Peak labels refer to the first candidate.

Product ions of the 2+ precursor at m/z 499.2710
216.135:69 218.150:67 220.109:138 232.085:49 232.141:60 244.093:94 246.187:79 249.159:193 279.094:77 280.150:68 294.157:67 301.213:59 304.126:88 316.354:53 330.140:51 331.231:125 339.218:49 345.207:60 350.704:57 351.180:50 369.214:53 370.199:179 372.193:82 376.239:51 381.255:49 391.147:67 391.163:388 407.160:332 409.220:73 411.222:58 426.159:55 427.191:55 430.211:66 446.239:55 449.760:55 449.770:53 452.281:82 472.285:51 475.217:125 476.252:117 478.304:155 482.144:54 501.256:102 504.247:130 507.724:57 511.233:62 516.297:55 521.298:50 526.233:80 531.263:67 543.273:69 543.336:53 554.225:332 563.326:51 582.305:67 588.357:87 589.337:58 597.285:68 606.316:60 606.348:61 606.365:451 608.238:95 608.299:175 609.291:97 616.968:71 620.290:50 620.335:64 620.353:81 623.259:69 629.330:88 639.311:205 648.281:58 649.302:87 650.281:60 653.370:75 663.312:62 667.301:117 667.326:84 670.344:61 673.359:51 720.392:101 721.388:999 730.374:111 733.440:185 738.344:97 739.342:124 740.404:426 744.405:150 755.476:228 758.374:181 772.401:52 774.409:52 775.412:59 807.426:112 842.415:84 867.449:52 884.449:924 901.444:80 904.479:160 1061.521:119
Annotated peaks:
218.15 y2
331.23 y3
478.30 y4
606.37 y5
721.39 y6
884.45 y7
667.30 b5
589.34 y5-NH3
649.30 b5-H2O
650.28 b5-NH3
249.16 a2
639.31 a5
391.16 int(DQF)
504.25 int(DQFI)
554.23 int(YDQF)
Proposed peptide: IYDQFIAK (confidence 99%)
Elemental formula: C48H72N10O13
Share of listed intensity explained: 37%
Backbone bonds with an ion: 6 of 7
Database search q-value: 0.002
Order not shown by the fragments: A7-K8

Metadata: Sample organism: Adineta vaga. The sample: material: whole animal soluble protein extract. The protease used was trypsin. Instrument: timsTOF Pro.